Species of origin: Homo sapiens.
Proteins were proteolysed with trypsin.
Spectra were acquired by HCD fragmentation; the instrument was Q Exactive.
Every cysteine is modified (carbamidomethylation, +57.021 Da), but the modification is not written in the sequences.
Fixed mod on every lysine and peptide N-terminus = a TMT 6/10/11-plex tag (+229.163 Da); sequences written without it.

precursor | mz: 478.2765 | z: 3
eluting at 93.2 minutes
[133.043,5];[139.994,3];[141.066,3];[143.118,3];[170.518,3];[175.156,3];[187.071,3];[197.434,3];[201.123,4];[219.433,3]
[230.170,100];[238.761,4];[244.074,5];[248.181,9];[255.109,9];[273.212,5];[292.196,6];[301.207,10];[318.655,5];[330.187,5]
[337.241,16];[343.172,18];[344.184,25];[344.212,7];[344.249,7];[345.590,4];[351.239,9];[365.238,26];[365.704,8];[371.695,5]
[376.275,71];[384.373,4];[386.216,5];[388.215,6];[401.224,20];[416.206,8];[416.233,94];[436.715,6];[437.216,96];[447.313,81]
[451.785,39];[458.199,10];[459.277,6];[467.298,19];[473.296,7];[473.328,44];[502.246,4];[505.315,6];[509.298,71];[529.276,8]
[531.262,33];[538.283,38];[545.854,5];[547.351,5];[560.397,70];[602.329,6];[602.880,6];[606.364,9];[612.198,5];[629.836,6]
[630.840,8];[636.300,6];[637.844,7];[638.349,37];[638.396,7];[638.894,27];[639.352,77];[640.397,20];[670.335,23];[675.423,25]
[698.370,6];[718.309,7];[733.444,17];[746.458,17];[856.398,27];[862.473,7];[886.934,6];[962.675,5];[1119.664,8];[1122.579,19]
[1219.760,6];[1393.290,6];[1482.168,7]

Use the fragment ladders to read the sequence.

Since the precursor at m/z 478.2765 has charge 3+, its neutral mass is 1431.808 Da.

Start at 19.018 (water plus a proton) and follow the y series from the C-terminus:
y1 376.275: +357.257 = K(+229.16)
y2 447.313: +71.038 = A
y3 560.397: +113.084 = L/I
y4 675.423: +115.026 = D
y5 746.458: +71.035 = A
Last y ion to MH+: 686.36 = a stretch that the mass alone does not identify

b ladder, read from the N-terminal end, beginning with a proton (1.007):
b1 301.207: +300.200 = A with the terminal +229.16
b2 416.233: +115.026 = D
b3 531.262: +115.029 = D

Joining the ladders at b 531.262 and y 746.458: 156.10 = R

The peptide ADDRADLAK is the match, with a theoretical mass of 1431.809 Da. The ladders do not distinguish L from I.

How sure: almost certain
Ion assignments: 376.275: y1, 447.313: y2, 560.397: y3, 675.423: y4, 746.458: y5, 451.785: y6 2+, 509.298: y7 2+, 301.207: b1, 416.233: b2, 531.262: b3, 344.184: b4 2+, 437.216: b6 2+, 529.276: b8 2+, 670.335: b4-NH3, 856.398: b6-NH3, 273.212: a1, 187.071: int AD, 343.172: int DRA, 458.199: int DDRA, 230.170: tag ion